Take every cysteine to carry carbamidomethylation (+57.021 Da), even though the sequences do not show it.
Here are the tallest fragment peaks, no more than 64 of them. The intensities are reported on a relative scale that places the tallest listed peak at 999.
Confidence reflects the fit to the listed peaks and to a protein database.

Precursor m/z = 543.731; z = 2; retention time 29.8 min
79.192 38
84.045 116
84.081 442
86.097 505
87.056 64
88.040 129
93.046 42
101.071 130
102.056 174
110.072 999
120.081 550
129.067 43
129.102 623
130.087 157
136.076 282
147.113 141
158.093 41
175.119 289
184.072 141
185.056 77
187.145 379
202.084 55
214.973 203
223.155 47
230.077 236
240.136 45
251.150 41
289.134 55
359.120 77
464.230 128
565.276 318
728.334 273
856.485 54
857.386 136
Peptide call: NDEYTSAMR (confidence 99%)
Chemical formula: C43H67N13O18S
Monoisotopic mass: 1085.4448 Da
Share of listed intensity explained: 34%
Backbone bonds with an ion: 5 of 8
Neutral mass: 1085.447 Da
Interpreted peaks: 565.276: y5, 175.119: y1, 136.076: Y immonium, 728.334: y6, 230.077: b2, 102.056: E immonium, 857.386: y7, 88.040: D immonium, 464.230: y4, 84.045: E-H2O immonium, 359.120: b3, 87.056: a1, 202.084: a2, 289.134: y2-NH3, 158.093: y1-NH3

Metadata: The sample comes from Dreissena polymorpha. Protease used: trypsin. Spectra from Q Exactive HF.